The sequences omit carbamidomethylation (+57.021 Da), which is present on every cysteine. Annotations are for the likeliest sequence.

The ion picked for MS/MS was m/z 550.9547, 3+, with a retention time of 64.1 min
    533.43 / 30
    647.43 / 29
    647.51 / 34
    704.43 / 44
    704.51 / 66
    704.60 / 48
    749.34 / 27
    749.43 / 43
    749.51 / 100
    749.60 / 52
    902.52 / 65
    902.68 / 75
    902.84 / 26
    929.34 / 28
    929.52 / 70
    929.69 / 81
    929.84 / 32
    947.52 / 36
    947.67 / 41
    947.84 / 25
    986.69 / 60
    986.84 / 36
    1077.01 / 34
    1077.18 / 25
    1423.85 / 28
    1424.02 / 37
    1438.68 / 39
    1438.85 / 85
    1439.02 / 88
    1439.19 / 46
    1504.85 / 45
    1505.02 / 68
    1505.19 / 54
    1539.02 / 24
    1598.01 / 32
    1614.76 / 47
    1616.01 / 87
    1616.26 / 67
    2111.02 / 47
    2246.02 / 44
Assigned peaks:
749.51	y(6)
947.67	y(8)
647.51	b(7)
704.51	b(8)
902.68	b(10)
1505.02	b(15)
Leading candidate: KGGGVTFGPTPDINYK - 0.70

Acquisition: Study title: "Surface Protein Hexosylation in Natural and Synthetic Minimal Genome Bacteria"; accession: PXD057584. The study's record names Mycoplasmoides genitalium G37 and Mycoplasma mycoides subsp. capri str. GM12. The protein sample was treated with trypsin for digestion. Tandem mass spectra were obtained on LTQ Orbitrap Velos Pro. Expect fragment mass errors of up to 0.5 m/z.